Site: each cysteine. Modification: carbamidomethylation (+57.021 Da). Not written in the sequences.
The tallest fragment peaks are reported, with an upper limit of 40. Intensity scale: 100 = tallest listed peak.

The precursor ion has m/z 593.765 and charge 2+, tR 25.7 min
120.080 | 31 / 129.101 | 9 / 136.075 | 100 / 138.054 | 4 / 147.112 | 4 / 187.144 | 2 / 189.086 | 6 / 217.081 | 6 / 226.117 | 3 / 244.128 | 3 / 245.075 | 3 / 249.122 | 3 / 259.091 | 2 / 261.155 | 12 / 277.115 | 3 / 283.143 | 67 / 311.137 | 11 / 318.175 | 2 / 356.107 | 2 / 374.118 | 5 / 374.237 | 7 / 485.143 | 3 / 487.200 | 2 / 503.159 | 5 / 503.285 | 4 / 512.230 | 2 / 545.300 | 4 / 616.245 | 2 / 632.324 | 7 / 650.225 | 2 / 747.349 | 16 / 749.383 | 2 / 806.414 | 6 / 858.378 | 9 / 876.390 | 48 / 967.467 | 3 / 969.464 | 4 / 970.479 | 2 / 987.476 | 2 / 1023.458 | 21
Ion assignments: 120.08 -> immonium F; 129.10 -> y_1-H2O; 136.08 -> immonium Y; 147.11 -> y_1; 217.08 -> internal-ED-CO; 244.13 -> y_2-NH3; 245.08 -> internal-ED; 249.12 -> internal-FE-CO; 259.09 -> internal-EE; 261.16 -> y_2; 277.12 -> internal-FE; 283.14 -> a_2; 311.14 -> b_2; 356.11 -> internal-EDE-H2O; 374.12 -> internal-EDE; 374.24 -> y_3; 487.20 -> internal-DEEL; 503.16 -> internal-EDEE; 503.29 -> y_4; 512.23 -> y_8(2+); 632.32 -> y_5; 747.35 -> y_6; 858.38 -> y_7-H2O; 876.39 -> y_7; 1023.46 -> y_8
Candidate: YFEDEELNK 99%
Source protein: Heat shock protein 90 (hsp-90, Q18688); Protein's organism: Caenorhabditis elegans; Measured neutral mass: 1185.515 Da; Stretches of unproven order: none

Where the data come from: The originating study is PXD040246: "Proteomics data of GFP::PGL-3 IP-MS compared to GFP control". This one is from Caenorhabditis elegans. Experimental condition: material: embryos; treatment: heat stress (26 °C); extract: GFP-Trap immunoprecipitation. Digestion: trypsin. Fragmentation by HCD; spectra measured on Orbitrap Exploris 480.